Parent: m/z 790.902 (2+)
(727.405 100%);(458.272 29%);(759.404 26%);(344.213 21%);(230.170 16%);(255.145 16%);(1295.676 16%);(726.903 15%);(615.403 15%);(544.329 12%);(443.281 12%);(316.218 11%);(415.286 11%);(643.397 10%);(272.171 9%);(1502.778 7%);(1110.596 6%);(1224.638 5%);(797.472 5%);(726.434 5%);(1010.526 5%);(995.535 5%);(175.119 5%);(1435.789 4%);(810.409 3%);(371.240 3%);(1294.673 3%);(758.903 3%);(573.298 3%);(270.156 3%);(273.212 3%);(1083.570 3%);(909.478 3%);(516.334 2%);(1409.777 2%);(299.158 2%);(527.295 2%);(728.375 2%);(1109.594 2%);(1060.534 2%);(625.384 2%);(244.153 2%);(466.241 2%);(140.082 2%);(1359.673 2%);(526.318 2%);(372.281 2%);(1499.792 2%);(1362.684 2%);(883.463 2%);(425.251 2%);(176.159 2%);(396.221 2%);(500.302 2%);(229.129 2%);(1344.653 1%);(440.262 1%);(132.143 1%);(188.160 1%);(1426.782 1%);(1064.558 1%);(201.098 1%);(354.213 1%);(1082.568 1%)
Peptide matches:
* (tmt)-NVTVM(ox)AM(ox)DSVPR | 0.99
PTMs: a TMT 6/10/11-plex tag on the N-terminus, oxidation on M5 and oxidation on M7 | Elemental formula: C62[13C]4H114N17[15N]O22S2 | Theoretical neutral mass: 1579.7901 Da | Cleavages seen: 9 of 11 | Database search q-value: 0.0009 | Neutral mass: 1579.789 Da
Interpreted peaks: 175.119 is y1, 230.170 is whole tag, 255.145 is y2-NH3, 272.171 is y2, 316.218 is a1, 344.213 is b1, 354.213 is y3-NH3, 371.240 is y3, 415.286 is a2, 440.262 is y4-H2O, 443.281 is b2, 458.272 is y4, 516.334 is a3, 526.318 is b3-H2O, 544.329 is b3, 573.298 is y5, 615.403 is a4, 625.384 is b4-H2O, 643.397 is b4, 726.434 is b5-CH4SO, 758.903 is prec-CH4SO++, 797.472 is b6-CH4SO

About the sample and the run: The proteins underwent trypsin digestion. Measurements were performed with Orbitrap Fusion Lumos as the instrument.